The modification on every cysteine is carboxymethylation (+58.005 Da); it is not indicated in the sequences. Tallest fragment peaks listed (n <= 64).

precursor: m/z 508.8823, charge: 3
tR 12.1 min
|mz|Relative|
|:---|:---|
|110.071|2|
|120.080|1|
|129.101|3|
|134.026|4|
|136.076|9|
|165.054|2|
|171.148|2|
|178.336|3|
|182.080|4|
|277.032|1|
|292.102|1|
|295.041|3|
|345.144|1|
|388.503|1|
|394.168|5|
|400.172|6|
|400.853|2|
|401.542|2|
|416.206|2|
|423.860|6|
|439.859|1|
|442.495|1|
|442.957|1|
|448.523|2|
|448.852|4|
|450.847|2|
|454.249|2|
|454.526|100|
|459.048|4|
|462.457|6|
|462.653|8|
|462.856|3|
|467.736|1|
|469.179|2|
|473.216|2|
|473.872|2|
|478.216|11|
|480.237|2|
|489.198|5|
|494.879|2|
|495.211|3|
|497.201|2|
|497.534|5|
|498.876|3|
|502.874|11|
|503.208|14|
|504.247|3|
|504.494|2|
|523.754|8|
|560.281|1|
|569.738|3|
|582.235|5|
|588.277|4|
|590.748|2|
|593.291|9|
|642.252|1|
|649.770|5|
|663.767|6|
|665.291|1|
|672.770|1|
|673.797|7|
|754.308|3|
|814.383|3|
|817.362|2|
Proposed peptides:
#1 CCRSQSRSRYY: 99%
PTMs: only the fixed ones
Chemical formula: C60H93N21O22S2
Matched intensity: 30%
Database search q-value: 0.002
Termini: one end was not made by the enzyme
Stretches of unproven order: C1-R3, S6-R7, S8-R9
Fragment ions: parent-NH3+++ at 503.21, parent-H2O+++ at 502.87, y9-NH3++ at 593.29, Y immonium at 136.08, y8++ at 523.75, y10-NH3++ at 673.80, b10-NH3++ at 663.77, b9-NH3++ at 582.24, y4+ at 588.28, a1+ at 134.03, y1+ at 182.08, y6-NH3+ at 814.38, a2+ at 295.04, y6++ at 416.21, y7++ at 480.24, b7++ at 469.18, b9++ at 590.75, y2+ at 345.14

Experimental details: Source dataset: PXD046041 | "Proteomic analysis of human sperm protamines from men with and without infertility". The sample comes from Homo sapiens. Sample details: material: sperm; extract: acid-extracted protamines, gel bands of protamine 1 and 2. Protein cleavage by chymotrypsin. Data were collected on Orbitrap Fusion Lumos.